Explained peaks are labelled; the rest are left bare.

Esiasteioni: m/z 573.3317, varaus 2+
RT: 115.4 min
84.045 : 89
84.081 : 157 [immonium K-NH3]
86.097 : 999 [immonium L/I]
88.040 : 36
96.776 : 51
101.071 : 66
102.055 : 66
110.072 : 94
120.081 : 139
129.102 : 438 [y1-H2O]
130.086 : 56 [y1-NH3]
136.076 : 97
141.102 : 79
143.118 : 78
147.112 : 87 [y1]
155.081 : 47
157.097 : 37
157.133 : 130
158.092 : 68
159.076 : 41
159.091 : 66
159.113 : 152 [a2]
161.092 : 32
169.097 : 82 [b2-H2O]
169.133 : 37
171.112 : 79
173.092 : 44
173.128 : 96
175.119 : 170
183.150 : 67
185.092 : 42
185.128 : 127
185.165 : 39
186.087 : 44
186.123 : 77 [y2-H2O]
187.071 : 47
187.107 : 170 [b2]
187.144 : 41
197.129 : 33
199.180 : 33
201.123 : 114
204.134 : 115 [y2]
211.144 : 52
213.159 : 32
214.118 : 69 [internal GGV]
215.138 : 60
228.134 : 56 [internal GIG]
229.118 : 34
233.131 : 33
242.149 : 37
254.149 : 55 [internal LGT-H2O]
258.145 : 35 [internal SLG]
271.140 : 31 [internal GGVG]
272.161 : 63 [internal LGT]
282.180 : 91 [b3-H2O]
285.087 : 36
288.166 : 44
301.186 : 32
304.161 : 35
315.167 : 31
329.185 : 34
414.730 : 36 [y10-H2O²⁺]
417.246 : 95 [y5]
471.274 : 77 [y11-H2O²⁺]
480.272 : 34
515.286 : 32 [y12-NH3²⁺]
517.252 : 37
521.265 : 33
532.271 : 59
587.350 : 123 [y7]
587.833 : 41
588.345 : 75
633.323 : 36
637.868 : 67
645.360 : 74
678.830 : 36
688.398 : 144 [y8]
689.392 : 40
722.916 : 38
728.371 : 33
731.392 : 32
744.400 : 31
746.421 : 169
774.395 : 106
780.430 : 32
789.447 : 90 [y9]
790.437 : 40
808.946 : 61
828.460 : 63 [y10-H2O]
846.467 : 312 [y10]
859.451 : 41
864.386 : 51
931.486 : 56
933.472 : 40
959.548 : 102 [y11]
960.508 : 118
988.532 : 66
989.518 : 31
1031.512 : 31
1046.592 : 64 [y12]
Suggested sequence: VSLGTTGIGGVGK
Reliability: 99%
Mods: none; Calculated mass: 1144.6452 Da; Share of listed intensity explained: 48%; Neutral mass: 1144.649 Da; Cleavage: one end was not made by the enzyme

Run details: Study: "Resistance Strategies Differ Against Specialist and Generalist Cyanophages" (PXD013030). Recorded for this sample: organism: Synechococcus; treatment: cyanophage infection. Proteins were cut into peptides with trypsin. The measurements used Q Exactive as the mass spectrometer and HCD for fragmentation.